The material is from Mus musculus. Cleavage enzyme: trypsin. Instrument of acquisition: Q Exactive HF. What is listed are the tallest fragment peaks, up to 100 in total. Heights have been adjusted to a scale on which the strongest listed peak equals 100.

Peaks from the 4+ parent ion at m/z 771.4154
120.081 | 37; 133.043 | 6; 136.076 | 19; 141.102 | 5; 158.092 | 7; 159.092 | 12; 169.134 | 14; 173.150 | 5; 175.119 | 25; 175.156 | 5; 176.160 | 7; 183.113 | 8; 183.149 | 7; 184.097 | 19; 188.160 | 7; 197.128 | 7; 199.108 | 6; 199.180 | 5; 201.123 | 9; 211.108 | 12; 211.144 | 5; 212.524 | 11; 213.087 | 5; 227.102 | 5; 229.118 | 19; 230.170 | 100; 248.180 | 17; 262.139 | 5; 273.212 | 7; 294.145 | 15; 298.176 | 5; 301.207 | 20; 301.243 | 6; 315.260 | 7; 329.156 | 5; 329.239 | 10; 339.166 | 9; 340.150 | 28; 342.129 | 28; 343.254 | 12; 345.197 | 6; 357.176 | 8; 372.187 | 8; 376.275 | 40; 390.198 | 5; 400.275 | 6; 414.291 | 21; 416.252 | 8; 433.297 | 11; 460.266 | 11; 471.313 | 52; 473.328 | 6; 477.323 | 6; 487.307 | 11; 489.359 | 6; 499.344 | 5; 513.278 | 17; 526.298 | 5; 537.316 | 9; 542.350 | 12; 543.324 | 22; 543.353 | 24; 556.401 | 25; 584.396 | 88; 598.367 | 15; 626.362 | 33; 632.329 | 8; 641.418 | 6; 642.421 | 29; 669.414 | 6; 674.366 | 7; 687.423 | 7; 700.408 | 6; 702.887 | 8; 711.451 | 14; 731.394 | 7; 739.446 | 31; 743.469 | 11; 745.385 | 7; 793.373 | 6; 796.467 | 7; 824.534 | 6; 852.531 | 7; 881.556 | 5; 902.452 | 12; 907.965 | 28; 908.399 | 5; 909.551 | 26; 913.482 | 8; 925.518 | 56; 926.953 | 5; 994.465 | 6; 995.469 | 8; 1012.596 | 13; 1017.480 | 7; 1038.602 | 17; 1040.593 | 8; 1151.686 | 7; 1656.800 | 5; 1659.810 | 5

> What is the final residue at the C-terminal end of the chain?
It is arginine (R).

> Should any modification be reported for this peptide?
Yep: a TMT 6/10/11-plex tag on K16.

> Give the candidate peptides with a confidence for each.
1. GRDLAILLGMLDPVEK(+229.16)DDNNMPVTAR (confidence 99%)

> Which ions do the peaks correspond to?
230.170	whole tag
626.362	b6
739.446	b7
907.965	y14^2
909.551	b9
175.119	y1
543.324	y5
513.278	b5
598.367	a6
711.451	a7
1012.596	a10
902.452	y8
1040.593	b10
674.366	y6
1017.480	y9
745.385	y11^2
852.531	b8
158.092	y1-NH3
824.534	a8
526.298	y5-NH3
881.556	a9
329.156	b3

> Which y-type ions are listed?
y1, y5, y6, y8, y9, y11 and y14.

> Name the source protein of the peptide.
Peroxiredoxin-6 (Prdx6, O08709), residues 107 to 132.